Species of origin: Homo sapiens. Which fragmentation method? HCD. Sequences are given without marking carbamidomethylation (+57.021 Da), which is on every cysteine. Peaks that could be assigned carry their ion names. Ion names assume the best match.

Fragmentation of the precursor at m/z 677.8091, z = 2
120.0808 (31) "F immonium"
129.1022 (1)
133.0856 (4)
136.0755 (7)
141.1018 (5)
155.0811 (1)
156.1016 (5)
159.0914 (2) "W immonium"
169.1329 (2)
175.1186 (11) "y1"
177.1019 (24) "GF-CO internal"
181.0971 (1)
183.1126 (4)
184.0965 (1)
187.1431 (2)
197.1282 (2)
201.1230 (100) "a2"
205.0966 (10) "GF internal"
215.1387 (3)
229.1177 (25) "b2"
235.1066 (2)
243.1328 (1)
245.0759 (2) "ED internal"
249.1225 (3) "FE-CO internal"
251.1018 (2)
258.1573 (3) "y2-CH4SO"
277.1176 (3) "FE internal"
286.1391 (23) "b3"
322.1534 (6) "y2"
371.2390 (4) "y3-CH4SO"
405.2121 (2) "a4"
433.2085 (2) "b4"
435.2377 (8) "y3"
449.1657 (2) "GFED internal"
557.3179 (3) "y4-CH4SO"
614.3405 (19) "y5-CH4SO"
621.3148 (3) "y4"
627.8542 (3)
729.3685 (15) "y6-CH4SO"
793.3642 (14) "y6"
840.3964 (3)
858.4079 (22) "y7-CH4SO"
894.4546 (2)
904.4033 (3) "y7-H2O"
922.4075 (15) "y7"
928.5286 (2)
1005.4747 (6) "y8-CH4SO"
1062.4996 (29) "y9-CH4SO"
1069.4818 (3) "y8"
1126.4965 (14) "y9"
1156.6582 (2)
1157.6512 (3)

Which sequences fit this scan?
DIGFEDGWLM[Oxidation]R - 0.99

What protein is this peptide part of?
Lysosomal phospholipase A and acyltransferase (PLA2G15, Q8NCC3), residues 301 to 311.

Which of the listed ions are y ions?
y1, y2, y3, y4, y6, y7, y8 and y9.